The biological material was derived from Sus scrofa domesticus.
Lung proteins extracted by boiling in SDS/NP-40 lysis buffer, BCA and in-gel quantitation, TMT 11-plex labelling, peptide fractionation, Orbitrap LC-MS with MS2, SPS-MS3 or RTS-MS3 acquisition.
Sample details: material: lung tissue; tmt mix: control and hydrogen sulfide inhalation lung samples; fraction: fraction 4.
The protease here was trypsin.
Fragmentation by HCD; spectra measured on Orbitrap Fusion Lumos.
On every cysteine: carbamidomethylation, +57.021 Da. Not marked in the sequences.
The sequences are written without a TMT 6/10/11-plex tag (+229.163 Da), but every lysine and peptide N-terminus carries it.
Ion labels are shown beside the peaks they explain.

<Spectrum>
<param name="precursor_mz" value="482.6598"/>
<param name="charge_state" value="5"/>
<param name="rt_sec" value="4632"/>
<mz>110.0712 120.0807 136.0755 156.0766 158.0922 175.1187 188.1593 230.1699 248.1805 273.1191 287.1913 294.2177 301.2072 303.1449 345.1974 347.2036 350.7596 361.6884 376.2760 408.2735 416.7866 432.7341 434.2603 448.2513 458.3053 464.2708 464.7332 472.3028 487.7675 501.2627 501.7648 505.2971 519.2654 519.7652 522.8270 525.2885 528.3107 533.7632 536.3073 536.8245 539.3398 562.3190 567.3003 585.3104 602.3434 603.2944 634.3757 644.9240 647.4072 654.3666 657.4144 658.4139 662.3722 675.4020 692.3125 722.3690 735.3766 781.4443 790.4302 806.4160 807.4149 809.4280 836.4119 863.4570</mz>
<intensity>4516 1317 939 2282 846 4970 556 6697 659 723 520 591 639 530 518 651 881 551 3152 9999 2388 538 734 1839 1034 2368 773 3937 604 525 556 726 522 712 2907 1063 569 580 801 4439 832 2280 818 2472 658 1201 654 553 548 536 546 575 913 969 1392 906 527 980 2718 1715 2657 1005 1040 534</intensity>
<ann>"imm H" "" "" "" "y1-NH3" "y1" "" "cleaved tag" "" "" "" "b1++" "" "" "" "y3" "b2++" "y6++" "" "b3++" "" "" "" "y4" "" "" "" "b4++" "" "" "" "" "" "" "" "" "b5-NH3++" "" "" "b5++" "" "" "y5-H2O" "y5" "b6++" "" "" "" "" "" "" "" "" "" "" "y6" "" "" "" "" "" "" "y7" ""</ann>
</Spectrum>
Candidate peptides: {"KLDQEMEQLNHHTATR": "99%"}
Mods: only the fixed ones; Error: -0.4 ppm; Share of listed intensity explained: 48%; Bond coverage: 12 of 15; Residues whose order the peaks leave open: E7-L9, A14-T15